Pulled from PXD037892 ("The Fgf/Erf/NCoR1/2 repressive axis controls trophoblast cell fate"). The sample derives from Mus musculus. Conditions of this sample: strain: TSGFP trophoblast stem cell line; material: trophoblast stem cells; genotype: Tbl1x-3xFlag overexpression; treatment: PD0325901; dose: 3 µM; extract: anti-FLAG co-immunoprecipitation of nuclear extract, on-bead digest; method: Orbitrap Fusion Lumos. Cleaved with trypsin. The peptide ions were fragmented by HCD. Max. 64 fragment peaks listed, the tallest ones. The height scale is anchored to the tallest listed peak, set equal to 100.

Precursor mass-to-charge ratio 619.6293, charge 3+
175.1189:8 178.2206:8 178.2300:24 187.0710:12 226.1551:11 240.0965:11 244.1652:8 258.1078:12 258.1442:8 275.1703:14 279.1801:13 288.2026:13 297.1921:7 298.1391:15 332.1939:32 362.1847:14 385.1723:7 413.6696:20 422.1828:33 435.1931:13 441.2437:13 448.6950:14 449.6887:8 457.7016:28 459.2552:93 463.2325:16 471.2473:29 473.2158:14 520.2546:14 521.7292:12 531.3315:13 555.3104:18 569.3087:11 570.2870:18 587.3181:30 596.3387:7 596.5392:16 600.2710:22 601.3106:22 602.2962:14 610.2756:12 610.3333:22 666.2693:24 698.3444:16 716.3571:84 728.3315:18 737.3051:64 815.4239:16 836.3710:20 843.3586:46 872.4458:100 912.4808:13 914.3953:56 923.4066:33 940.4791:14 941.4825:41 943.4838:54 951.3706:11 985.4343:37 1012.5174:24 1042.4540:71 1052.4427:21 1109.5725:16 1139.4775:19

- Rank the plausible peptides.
  AN(+0.98)REQQDAAGVEQPSQK [0.90]; alternatively ANREQ(+0.98)QDAAGVEQPSQK [0.05]
Too few site-determining ions to place the modification firmly.

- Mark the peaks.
  187.0710	b2
240.0965	EQ-H2O internal
258.1078	EQ internal
258.1442	y2-NH3
275.1703	y2
413.6696	b7-NH3^2+
422.1828	b7^2+
441.2437	y4-H2O
448.6950	b8-H2O^2+
457.7016	b8^2+
459.2552	y4
521.7292	b10^2+
569.3087	y5-H2O
570.2870	y5-NH3
587.3181	y5
600.2710	b5
698.3444	y6-H2O
716.3571	y6
728.3315	b6
815.4239	y7
843.3586	b7
872.4458	y8
914.3953	b8
943.4838	y9
985.4343	b9
1042.4540	b10